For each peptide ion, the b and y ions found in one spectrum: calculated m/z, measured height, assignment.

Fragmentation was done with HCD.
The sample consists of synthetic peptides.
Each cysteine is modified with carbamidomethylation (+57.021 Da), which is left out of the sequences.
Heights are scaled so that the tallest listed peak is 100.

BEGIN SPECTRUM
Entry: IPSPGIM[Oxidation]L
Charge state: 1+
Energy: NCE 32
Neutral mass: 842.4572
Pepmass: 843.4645
| mass/charge | INTENSITY | assignment |
| :-: | :-: | :-: |
| 132.102 | 1 | y(1) |
| 211.144 | 6 | b(2) |
| 279.137 | 19 | y(2) |
| 298.176 | 4 | b(3) |
| 392.221 | 6 | y(3) |
| 395.229 | 2 | b(4) |
| 449.243 | 2 | y(4) |
| 452.250 | 18 | b(5) |
| 546.296 | 100 | y(5) |
| 565.334 | 14 | b(6) |
| 633.328 | 10 | y(6) |
| 712.370 | 5 | b(7) |
| 730.380 | 15 | y(7) |
END SPECTRUM

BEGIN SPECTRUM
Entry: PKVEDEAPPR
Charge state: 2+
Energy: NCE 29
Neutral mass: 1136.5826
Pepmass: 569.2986
| mass/charge | INTENSITY | assignment |
| :-: | :-: | :-: |
| 175.119 | 1 | y(1) |
| 226.155 | 15 | b(2) |
| 325.223 | 7 | b(3) |
| 369.224 | 6 | y(3) |
| 440.262 | 4 | y(4) |
| 454.266 | 1 | b(4) |
| 520.772 | 10 | y(9)^2+ |
| 569.293 | 100 | b(5) |
| 569.304 | 100 | y(5) |
| 684.331 | 5 | y(6) |
| 698.336 | 1 | b(6) |
| 769.373 | 3 | b(7) |
| 813.374 | 13 | y(7) |
| 912.442 | 26 | y(8) |
| 1040.537 | 2 | y(9) |
END SPECTRUM

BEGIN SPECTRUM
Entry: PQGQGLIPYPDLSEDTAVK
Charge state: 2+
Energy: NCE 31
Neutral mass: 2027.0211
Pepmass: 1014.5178
| mass/charge | INTENSITY | assignment |
| :-: | :-: | :-: |
| 147.113 | 3 | y(1) |
| 226.119 | 1 | b(2) |
| 246.181 | 2 | y(2) |
| 283.140 | 3 | b(3) |
| 317.218 | 1 | y(3) |
| 411.199 | 2 | b(4) |
| 418.266 | 5 | y(4) |
| 468.220 | 4 | b(5) |
| 533.293 | 5 | y(5) |
| 537.769 | 1 | y(10)^2+ |
| 581.304 | 27 | b(6) |
| 662.336 | 4 | y(6) |
| 667.827 | 1 | y(12)^2+ |
| 694.388 | 21 | b(7) |
| 724.369 | 2 | y(13)^2+ |
| 749.368 | 7 | y(7) |
| 791.441 | 1 | b(8) |
| 862.452 | 9 | y(8) |
| 954.504 | 1 | b(9) |
| 977.479 | 1 | y(9) |
| 1074.531 | 29 | y(10) |
| 1237.595 | 5 | y(11) |
| 1334.647 | 100 | y(12) |
| 1447.731 | 10 | y(13) |
END SPECTRUM

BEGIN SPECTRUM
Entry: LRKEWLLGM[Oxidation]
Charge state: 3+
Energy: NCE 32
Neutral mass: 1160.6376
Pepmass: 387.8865
| mass/charge | INTENSITY | assignment |
| :-: | :-: | :-: |
| 166.053 | 100 | y(1) |
| 199.647 | 8 | b(3)^2+ |
| 223.075 | 52 | y(2) |
| 264.169 | 62 | b(4)^2+ |
| 270.192 | 60 | b(2) |
| 357.208 | 40 | b(5)^2+ |
| 398.287 | 91 | b(3) |
| 413.750 | 64 | b(6)^2+ |
| 470.292 | 9 | b(7)^2+ |
| 498.803 | 12 | b(8)^2+ |
| 527.330 | 65 | b(4) |
| 713.409 | 55 | b(5) |
| 826.493 | 54 | b(6) |
END SPECTRUM

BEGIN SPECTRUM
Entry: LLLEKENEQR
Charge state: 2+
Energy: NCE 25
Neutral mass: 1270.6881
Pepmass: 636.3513
| mass/charge | INTENSITY | assignment |
| :-: | :-: | :-: |
| 175.119 | 5 | y(1) |
| 227.175 | 37 | b(2) |
| 303.178 | 27 | y(2) |
| 340.259 | 12 | b(3) |
| 402.204 | 7 | y(6)^2+ |
| 432.220 | 3 | y(3) |
| 466.725 | 12 | y(7)^2+ |
| 469.302 | 12 | b(4) |
| 523.267 | 100 | y(8)^2+ |
| 546.263 | 12 | y(4) |
| 579.809 | 29 | y(9)^2+ |
| 597.397 | 4 | b(5) |
| 675.306 | 29 | y(5) |
| 726.440 | 5 | b(6) |
| 803.401 | 33 | y(6) |
| 840.483 | 2 | b(7) |
| 932.443 | 33 | y(7) |
| 969.525 | 16 | b(8) |
| 1045.527 | 32 | y(8) |
| 1097.584 | 3 | b(9) |
| 1158.611 | 1 | y(9) |
END SPECTRUM